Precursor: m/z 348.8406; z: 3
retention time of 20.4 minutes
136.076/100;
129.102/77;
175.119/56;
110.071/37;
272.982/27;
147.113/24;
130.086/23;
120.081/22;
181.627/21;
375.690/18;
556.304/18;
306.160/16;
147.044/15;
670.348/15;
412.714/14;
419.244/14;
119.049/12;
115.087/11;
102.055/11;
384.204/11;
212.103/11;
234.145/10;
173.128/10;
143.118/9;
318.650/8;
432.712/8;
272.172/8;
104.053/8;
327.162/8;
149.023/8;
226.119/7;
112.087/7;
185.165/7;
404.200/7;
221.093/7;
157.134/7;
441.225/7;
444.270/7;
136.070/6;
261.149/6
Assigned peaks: y1 (175.119); y2 (306.160); y3 (419.244); y4 (556.304); y5 (670.348); y6++ (384.204); y7++ (412.714); y8++ (441.225); b2 (221.093); y5-NH3++ (327.162); y6-NH3++ (375.690); y7-NH3++ (404.200); y8-NH3++ (432.712); internal PN (212.103); imm(M) (104.053); imm(H) (110.071); imm(R-NH3) (112.087); imm(Y) (136.076)
Sequences that fit: {"YGGPNHIMR": "firm, 99%"}
Modifications: none; Calculated monoisotopic mass: 1043.4971 Da; Share of listed intensity explained: 52%; Bonds covered: 8 of 8; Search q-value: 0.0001

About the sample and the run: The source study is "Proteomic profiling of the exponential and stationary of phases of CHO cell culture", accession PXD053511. organism=Cricetulus griseus. The digestion used trypsin. Note that the data were acquired on Orbitrap Eclipse with HCD fragmentation.